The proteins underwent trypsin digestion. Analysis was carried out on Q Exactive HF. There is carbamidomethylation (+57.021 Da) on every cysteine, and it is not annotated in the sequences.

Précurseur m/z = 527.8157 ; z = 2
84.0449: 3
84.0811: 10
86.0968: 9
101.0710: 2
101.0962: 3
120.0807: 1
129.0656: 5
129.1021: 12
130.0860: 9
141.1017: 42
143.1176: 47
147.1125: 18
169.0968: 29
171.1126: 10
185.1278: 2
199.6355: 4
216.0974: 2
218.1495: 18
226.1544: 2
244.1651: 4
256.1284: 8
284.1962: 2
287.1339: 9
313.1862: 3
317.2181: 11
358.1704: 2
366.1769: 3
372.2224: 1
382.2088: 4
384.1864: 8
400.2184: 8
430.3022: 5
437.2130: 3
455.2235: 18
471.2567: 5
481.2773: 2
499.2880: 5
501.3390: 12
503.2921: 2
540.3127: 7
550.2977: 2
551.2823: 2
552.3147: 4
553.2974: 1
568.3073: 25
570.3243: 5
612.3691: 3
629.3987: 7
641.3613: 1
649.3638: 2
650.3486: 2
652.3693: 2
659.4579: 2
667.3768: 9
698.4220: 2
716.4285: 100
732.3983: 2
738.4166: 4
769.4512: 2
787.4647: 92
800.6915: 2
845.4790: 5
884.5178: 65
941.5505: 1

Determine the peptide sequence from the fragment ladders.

The 2+ precursor at m/z 527.8157 corresponds to a neutral mass of 1053.617 Da.

y ions in order from the C-terminus, measured from water plus a proton (19.018):
y1 147.1125: +128.0947 = K
y2 218.1495: +71.0370 = A
y3 317.2181: +99.0686 = V
y4 430.3022: +113.0841 = L/I
y5 501.3390: +71.0368 = A
y6 629.3987: +128.0597 = Q
y7 716.4285: +87.0298 = S
y8 787.4647: +71.0362 = A
y9 884.5178: +97.0531 = P
From the final y ion to the full peptide (MH+): 170.11 = a gap (could be A + V, or G + L/I, in either order)

b series, N-terminal end first, starting from the mass of a proton (1.007):
b2 171.1126: +170.1053 = a gap (could be A + V, or G + L/I, in either order)
b 738.4166: +567.3040 = an unread stretch
Last b -> MH+ - H2O (whole peptide): 298.20 = an unread stretch

Reading, N- to C-terminus: [170.1053 Da]PASQALVAK (unresolved stretches are given as masses). Each L may be isoleucine.

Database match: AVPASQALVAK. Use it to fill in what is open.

170.1053 = AV (calculated 170.106)
Its calculated mass is 1053.618 Da, and the precursor gives 1053.617.

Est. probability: 99%
Labelled peaks: 84.0449 [immonium Q-NH3]; 84.0811 [immonium K-NH3]; 86.0968 [immonium L/I]; 101.0710 [immonium Q]; 129.1021 [y1-H2O]; 130.0860 [y1-NH3]; 141.1017 [internal PA-CO]; 143.1176 [a2]; 147.1125 [y1]; 169.0968 [internal PA]; 171.1126 [b2]; 185.1278 [internal AL]; 216.0974 [internal SQ]; 218.1495 [y2]; 256.1284 [internal PAS]; 284.1962 [internal ALV]; 287.1339 [internal ASQ]; 313.1862 [internal QAL]; 317.2181 [y3]; 358.1704 [internal ASQA]; 384.1864 [internal PASQ]; 400.2184 [internal SQAL]; 430.3022 [y4]; 455.2235 [internal PASQA]; 501.3390 [y5]; 568.3073 [internal PASQAL]; 612.3691 [y6-NH3]; 629.3987 [y6]; 698.4220 [y7-H2O]; 716.4285 [y7]; 738.4166 [b8]; 769.4512 [y8-H2O]; 787.4647 [y8]; 884.5178 [y9]